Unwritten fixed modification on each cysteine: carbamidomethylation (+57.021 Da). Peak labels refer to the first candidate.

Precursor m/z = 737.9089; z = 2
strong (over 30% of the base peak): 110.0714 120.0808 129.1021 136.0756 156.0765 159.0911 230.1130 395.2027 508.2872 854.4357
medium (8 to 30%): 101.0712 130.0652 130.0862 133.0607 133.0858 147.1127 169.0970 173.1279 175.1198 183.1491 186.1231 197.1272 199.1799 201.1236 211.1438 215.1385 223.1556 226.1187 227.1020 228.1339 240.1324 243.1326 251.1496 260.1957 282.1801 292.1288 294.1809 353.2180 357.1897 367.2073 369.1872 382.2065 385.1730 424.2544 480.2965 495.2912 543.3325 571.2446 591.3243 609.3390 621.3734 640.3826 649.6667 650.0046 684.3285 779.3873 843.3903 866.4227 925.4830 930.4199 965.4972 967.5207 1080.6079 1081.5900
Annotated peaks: 156.08 = y1; 369.19 = y4; 571.24 = y6; 684.33 = y7; 854.44 = y9; 967.52 = y10; 1080.61 = y11; 609.34 = y12++; 395.20 = b4; 508.29 = b5; 621.37 = b6; 240.13 = b3-H2O; 367.21 = a4; 110.07 = imm(H)
Possible identities:
  GTVHLIGLLSDGGVH 90%
Molecular formula: C65H107N19O20
Monoisotopic mass: 1473.7940 Da
Backbone bonds with an ion: 8 of 14
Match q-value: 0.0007
Cleavage: one end was not made by the enzyme

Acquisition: Sampled organism(s): Arabidopsis thaliana. Sample conditions: material: anthers; time: flower stage 12-15; genotype: QQS overexpression (35S:QQS-Flag); extract: anti-FLAG immunoprecipitation. Peptides were generated by digestion with trypsin. Instrument: LTQ, HCD.